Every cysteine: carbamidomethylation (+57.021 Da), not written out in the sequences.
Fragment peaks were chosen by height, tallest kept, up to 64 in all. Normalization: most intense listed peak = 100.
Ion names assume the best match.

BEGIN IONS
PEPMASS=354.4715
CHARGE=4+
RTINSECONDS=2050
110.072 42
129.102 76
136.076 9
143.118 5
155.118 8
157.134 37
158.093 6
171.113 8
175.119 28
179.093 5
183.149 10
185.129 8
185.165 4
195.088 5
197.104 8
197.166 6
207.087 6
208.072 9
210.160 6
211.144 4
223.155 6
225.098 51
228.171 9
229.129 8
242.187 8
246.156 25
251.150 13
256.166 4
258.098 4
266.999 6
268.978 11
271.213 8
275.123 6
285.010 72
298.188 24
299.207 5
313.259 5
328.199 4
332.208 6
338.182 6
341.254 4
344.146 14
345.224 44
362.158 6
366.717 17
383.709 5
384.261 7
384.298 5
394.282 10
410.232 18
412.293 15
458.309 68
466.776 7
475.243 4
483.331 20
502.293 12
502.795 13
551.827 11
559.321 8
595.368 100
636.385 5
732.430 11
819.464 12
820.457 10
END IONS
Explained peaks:
* 175.12 = y1 +R
* 246.16 = y2 +A
* 345.22 = y3 +V
* 458.31 = y4 +L
* 595.37 = y5 +H
* 298.19 = y5++
* 732.43 = y6 +H
* 366.72 = y6++
* 819.46 = y7 +S
* 410.23 = y7++
* 466.78 = y8++ +L
* 502.29 = y9++ +A
* 551.83 = y10++ +V
* 185.13 = b2 +AL
* 412.29 = b4 +KV
* 483.33 = b5 +A
* 158.09 = y1-NH3
* 229.13 = y2-NH3
* 328.20 = y3-NH3
* 394.28 = b4-H2O
* 157.13 = a2
* 384.30 = a4
* 143.12 = internal VA-CO
* 171.11 = internal VA
* 197.10 = internal SH-CO
* 207.09 = internal SH-H2O
* 223.16 = internal HL-CO
* 225.10 = internal SH
* 228.17 = internal KV
* 242.19 = internal LK
* 251.15 = internal HL
* 275.12 = internal HH
* 299.21 = internal KVA
* 338.18 = internal LSH
* 341.25 = internal LKV
* 344.15 = internal SHH-H2O
* 362.16 = internal SHH
* 475.24 = internal LSHH
* 110.07 = immonium H
* 502.80 = y9++ M+1
Proposed peptide: ALKVALSHHLVAR (99%)
PTMs: none | Elemental formula: C64H111N21O15 | Theoretical neutral mass: 1413.8569 Da | Error: +0.0 ppm | Intensity explained: 71% | Cleavages seen: 11 of 12 | Neutral mass: 1413.857 Da | Residues whose order the peaks leave open: A1-L2

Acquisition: The analysed material came from Homo sapiens. Digest: trypsin. Fragmentation used: HCD.